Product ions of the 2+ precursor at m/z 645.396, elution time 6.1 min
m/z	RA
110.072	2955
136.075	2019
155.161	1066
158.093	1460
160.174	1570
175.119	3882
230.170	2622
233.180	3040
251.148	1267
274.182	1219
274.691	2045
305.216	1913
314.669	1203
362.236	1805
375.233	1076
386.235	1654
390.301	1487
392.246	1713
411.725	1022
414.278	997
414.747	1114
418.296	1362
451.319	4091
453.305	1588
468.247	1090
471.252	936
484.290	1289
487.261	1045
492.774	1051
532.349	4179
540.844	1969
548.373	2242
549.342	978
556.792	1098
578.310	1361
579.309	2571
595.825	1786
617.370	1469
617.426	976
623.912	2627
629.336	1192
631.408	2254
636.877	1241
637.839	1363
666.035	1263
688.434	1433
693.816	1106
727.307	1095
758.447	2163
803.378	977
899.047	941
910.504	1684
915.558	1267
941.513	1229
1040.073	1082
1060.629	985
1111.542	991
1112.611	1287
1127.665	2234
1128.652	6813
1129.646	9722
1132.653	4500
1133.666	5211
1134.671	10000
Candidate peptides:
  (+304.21)-LNVQGVSLR (prob. 0.98)
PTMs: a TMTpro tag on the N-terminus | Molecular formula: C50[13C]7H101N15[15N]2O16 | Calculated monoisotopic mass: 1288.7788 Da | Matched intensity: 14% | Bond coverage: 5 of 8 | Organism: Homo sapiens
Matched peaks: y1+ at 175.119 | b3+ at 631.408 | y7+ at 758.447 | whole tag at 305.216 | a1+ at 390.301 | y1-NH3+ at 158.093 | b1+ at 418.296 | b6+ at 915.558 | parent-NH3++ at 636.877 | y3+ at 375.233

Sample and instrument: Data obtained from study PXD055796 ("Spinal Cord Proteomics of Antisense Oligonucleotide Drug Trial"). The sample comes from Homo sapiens. Recorded for this sample: run type: fraction series; material: spinal cord tissue; extract: high-pH reversed-phase peptide fraction; fraction: 06. The sample was digested using trypsin. The instrument was Orbitrap Astral, and the fragmentation method was HCD.